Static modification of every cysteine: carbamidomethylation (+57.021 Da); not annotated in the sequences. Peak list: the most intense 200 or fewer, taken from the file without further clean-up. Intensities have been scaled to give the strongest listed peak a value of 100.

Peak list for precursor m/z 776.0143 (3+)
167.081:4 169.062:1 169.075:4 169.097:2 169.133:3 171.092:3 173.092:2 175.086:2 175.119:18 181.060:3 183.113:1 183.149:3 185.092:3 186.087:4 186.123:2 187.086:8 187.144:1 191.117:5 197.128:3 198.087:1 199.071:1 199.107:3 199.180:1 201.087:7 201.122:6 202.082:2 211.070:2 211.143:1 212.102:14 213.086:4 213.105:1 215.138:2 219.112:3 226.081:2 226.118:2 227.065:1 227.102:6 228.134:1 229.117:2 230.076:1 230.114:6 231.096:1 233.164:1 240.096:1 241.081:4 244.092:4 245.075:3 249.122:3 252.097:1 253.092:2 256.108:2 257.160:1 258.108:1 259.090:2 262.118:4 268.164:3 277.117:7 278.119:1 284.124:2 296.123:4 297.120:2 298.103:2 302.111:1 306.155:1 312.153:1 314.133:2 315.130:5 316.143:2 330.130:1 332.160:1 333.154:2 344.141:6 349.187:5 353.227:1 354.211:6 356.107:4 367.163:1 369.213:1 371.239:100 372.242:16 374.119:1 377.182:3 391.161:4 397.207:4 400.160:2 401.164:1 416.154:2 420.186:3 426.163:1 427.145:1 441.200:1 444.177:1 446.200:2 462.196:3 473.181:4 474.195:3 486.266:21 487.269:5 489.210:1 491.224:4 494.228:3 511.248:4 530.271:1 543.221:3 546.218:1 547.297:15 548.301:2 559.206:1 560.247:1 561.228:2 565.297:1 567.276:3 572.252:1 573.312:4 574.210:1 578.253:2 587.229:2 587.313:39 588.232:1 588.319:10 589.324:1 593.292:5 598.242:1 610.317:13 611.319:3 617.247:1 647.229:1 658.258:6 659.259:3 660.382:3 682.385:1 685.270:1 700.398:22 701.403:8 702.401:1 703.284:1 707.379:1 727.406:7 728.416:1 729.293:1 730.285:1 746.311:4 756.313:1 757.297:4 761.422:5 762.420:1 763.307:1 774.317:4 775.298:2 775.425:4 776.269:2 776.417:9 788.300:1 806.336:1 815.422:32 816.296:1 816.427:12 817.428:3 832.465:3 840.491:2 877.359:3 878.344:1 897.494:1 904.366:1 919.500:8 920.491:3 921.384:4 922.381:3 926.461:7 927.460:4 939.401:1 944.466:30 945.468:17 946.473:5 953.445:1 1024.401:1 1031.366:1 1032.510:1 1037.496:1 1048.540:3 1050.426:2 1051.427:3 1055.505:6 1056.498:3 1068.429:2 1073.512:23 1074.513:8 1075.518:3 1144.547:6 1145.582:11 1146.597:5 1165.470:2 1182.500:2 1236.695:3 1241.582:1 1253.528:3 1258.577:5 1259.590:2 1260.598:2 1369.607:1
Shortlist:
1. ASAFNS[Formyl]WFENAEEDLTDPVR	0.30
Neutral mass: 2325.021 Da
Labelled peaks: 175.119 y1, 371.239 y3, 186.123 y3^2, 486.266 y4, 587.313 y5, 700.398 y6, 815.422 y7, 944.466 y8, 1073.512 y9, 1144.547 y10, 230.114 b3, 377.182 b4, 491.224 b5, 939.401 b8, 1253.528 b11, 257.160 y2-17, 353.227 y3-18, 354.211 y3-17, 682.385 y6-18, 926.461 y8-18, 1055.505 y9-18, 212.102 b3-18, 474.195 b5-17, 774.317 b7-18, 921.384 b8-18, 1050.426 b9-18, 349.187 a4, 169.133 internal-PV-28, 173.092 internal-AE-28, 185.092 internal-DP-28, 186.087 internal-NA, 187.144 internal-LT-28, 191.117 internal-AF-28, 197.128 internal-PV, 201.087 internal-AE, 201.122 internal-DL-28, 202.082 internal-NS[Formyl]-28, 213.086 internal-DP, 215.138 internal-LT, 219.112 internal-AF, 226.081 internal-EN-18, 227.065 internal-ED-18, 229.117 internal-DL, 230.076 internal-NS[Formyl], 231.096 internal-EE-28, 241.081 internal-EE-18, 244.092 internal-EN, 245.075 internal-ED, 249.122 internal-FE-28, 259.090 internal-EE, 262.118 internal-FN, 277.117 internal-FE, 296.123 internal-TDP-18, 297.120 internal-ENA-18, 302.111 internal-S[Formyl]W, 312.153 internal-DPV, 314.133 internal-TDP, 315.130 internal-ENA, 330.130 internal-AEE, 333.154 internal-AFN, 356.107 internal-EED-18, 374.119 internal-EED, 391.161 internal-FEN, 416.154 internal-NS[Formyl]W, 420.186 internal-SAFN, 462.196 internal-FENA, 213.105 b3-18 iso1, 278.119 internal-FE iso1, 372.242 y3 iso1, 487.269 y4 iso1, 588.319 y5 iso1, 589.324 y5 iso2, 701.403 y6 iso1, 702.401 y6 iso2, 816.427 y7 iso1, 817.428 y7 iso2, 922.381 b8-18 iso1, 927.460 y8-18 iso1, 945.468 y8 iso1, 946.473 y8 iso2, 1074.513 y9 iso1, 1075.518 y9 iso2

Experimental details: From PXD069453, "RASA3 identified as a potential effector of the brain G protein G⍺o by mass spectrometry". Organism: Mus musculus. The sample: material: whole brain lysate immunoprecipitate; treatment: anti-Gαo IP, GTPγS; dose: 100 µM nucleotide; extract: gel plug in-gel tryptic digest. The peptides come from proteins digested with trypsin. The mass spectrometer used for acquisition was Q Exactive Plus.